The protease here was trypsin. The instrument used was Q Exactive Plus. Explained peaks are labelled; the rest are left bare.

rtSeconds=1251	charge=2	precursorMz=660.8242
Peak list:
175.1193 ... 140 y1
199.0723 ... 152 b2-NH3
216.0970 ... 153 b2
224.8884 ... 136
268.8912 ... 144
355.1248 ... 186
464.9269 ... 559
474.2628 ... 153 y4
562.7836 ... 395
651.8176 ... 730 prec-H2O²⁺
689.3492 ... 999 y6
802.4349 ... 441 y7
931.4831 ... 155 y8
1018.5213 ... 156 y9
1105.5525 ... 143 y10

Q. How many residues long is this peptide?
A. Number of residues: 12.

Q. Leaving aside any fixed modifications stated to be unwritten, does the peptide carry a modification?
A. The answer is no.

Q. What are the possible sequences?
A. QSSSEISQAVER
Reliability: 99%

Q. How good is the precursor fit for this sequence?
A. Error +1.6 ppm vs. calculated m/z 660.8231.

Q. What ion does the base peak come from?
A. You are looking at y6 at m/z 689.3492, which corresponds to the last 6 residues (SQAVER), charge 1+.

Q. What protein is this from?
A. Protein PRRC2A isoform X1 (prrc2a.S, A0A8J0TR46), residues 466 to 477; number of other genes with the same peptide: 3.

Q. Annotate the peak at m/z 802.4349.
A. It is y7 at m/z 802.4349: the last 7 residues (ISQAVER), charge 1+.